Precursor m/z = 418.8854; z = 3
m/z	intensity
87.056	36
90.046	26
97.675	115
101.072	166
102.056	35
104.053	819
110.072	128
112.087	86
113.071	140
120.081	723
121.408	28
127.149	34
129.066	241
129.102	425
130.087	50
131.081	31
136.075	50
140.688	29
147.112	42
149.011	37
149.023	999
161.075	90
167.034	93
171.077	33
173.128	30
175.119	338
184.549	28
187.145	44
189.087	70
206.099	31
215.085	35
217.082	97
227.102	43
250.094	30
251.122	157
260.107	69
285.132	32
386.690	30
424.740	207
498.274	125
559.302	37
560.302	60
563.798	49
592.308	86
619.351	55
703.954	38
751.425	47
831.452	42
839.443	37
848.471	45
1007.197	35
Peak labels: 175.119: y_1 | 751.425: y_5 | 848.471: y_6 | 424.740: y_6++ | 498.274: y_7++ | 563.798: y_8++ | 592.308: y_9++ | 129.066: b_2 | 260.107: b_3 | 831.452: y_6-NH3 | 101.072: a_2 | 227.102: PE internal | 102.056: immonium E | 104.053: immonium M | 112.087: immonium R-NH3 | 120.081: immonium F | 136.075: immonium Y
Rank 1: AGMFPEKYRR, 99%
Chemical formula: C56H87N17O14S
Matched intensity: 50%
Bond coverage: 6 of 9
Protein: Uncharacterized protein (LtaPh_0503500, A0A640K7X8)
Position in protein: 18-27
Measured neutral mass: 1253.634 Da
Residues the ladder does not order: E6-R9

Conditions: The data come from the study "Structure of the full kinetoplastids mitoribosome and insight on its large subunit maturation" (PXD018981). Species listed for the study: Leishmania tarentolae and Trypanosoma cruzi cruzi. The protease here was trypsin. Spectra were recorded on Q Exactive using HCD fragmentation.